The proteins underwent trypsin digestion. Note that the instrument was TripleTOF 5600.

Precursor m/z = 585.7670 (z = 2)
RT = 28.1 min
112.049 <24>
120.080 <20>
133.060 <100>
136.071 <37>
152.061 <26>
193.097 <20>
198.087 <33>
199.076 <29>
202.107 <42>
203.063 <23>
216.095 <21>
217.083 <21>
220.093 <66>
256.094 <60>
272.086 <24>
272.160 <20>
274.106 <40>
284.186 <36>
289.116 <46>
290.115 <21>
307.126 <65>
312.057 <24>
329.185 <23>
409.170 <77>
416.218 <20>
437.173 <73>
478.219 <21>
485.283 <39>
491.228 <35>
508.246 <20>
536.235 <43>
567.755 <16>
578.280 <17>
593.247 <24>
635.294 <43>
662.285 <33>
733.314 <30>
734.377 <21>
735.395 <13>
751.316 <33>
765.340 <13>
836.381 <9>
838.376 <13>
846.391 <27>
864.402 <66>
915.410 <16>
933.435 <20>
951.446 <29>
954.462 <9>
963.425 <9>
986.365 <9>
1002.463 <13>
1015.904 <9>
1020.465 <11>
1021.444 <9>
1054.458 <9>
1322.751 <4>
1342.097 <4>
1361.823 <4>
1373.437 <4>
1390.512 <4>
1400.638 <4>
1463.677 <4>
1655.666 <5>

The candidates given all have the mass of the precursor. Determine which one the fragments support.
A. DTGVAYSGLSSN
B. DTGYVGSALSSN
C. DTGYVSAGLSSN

DTGYVGSALSSN, labeled B. b and y ions with a match: 9 for A, 15 for B and 13 for C.

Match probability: 99%
Labelled peaks:
y1	133.060
y2-NH3	203.063
b2	217.083
y2	220.093
b3-H2O	256.094
internal SAL	272.160
b3	274.106
y3-H2O	289.116
y3	307.126
internal GSAL	329.185
a4	409.170
b4	437.173
b5	536.235
y6	578.280
b6	593.247
y7	635.294
b7-H2O	662.285
b8-H2O	733.314
y8	734.377
b8	751.316
b9-H2O	846.391
b9	864.402
b10-H2O	933.435
b10	951.446
y10	954.462
b11-H2O	1020.465